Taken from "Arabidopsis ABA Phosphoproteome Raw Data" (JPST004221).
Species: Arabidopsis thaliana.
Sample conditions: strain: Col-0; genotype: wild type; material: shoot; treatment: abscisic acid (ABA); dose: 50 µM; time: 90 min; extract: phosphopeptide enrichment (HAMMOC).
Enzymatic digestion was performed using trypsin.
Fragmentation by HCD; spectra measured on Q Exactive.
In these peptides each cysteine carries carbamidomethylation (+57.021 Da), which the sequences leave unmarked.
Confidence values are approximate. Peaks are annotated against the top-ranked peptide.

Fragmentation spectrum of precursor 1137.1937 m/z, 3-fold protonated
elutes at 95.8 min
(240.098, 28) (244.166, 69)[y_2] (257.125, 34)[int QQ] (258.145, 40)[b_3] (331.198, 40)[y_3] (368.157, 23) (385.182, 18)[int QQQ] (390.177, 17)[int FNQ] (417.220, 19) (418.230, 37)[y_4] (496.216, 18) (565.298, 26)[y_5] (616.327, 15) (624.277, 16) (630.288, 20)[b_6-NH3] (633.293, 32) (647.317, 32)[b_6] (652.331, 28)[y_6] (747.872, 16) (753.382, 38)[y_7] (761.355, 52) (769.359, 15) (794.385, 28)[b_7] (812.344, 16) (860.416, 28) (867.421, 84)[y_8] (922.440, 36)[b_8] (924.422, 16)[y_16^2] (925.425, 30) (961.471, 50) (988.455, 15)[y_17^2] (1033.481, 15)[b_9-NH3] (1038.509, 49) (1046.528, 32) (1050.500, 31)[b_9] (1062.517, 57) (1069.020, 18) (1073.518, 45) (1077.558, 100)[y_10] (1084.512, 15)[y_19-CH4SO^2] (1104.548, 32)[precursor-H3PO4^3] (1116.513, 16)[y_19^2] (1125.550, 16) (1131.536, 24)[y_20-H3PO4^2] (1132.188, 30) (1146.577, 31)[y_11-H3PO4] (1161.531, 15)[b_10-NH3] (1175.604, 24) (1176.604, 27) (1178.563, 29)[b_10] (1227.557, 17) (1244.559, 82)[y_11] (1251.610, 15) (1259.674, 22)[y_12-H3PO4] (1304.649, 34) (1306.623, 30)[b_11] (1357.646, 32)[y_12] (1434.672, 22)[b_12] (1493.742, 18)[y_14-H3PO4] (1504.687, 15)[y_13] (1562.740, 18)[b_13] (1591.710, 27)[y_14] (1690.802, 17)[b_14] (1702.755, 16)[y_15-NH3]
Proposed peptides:
  SAVFNQFQQQQQQQQSM[Oxidation]LS[Phospho]PINTSFSSPK, almost certain
Mods: oxidation on M17 and phosphorylation on S19
Chemical formula: C143H222N41O52PS
Theoretical neutral mass: 3408.5446 Da
Precursor mass error: +4.3 ppm
Matched intensity: 62%
Cleavages seen: 22 of 28
Protein match: Zinc finger CCCH domain-containing protein 30 (At2g41900, P93755)
Position in protein: 515-543
Observed mass: 3408.559 Da
Order not shown by the fragments: S1-V3, F4-Q6, P20-I21, P28-K29